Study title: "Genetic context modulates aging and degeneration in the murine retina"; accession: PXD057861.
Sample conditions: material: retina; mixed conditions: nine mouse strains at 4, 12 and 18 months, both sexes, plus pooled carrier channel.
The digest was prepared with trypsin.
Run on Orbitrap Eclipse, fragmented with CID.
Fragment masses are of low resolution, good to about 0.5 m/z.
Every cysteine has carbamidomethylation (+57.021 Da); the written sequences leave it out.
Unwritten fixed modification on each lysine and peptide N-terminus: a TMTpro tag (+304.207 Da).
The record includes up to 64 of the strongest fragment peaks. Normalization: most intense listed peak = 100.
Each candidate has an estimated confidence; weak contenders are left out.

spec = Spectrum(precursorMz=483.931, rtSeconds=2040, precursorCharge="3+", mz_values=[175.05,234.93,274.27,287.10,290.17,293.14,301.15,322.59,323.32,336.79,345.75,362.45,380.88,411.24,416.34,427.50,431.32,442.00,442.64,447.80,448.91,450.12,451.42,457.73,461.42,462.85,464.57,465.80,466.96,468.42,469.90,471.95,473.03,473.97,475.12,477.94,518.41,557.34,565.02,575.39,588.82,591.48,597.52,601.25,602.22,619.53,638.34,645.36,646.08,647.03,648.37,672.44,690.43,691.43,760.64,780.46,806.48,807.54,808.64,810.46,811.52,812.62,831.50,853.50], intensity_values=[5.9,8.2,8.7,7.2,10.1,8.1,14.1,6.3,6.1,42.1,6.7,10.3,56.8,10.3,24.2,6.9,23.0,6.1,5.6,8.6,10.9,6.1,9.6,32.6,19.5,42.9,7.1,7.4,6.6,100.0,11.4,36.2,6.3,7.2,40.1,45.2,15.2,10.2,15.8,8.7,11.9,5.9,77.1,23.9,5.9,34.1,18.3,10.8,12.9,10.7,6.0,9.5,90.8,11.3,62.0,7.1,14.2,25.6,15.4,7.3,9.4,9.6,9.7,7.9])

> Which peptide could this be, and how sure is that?
1) GVGTAYEGHVR (prob. 99%)

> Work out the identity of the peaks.
* 468.42 = y4
* 690.43 = b5
* 597.52 = y5
* 760.64 = y6
* 380.88 = y6^2+
* 336.79 = b5-18^2+
* 619.53 = b4
* 416.34 = y7^2+
* 461.42 = b2
* 638.34 = b10^2+
* 518.41 = b3
* 588.82 = b9^2+
* 691.43 = b5 13C
* 362.45 = b1
* 411.24 = y3
* 831.50 = y7
* 451.42 = y4-17
* 274.27 = y2
* 234.93 = y4^2+
* 853.50 = b6
* 427.50 = b6^2+
* 345.75 = b5^2+
* 591.48 = a4

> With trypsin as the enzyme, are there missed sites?
None were missed.

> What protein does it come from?
Serine/threonine-protein kinase MRCK alpha (Cdc42bpa, Q3UU96), residues 1067 to 1077.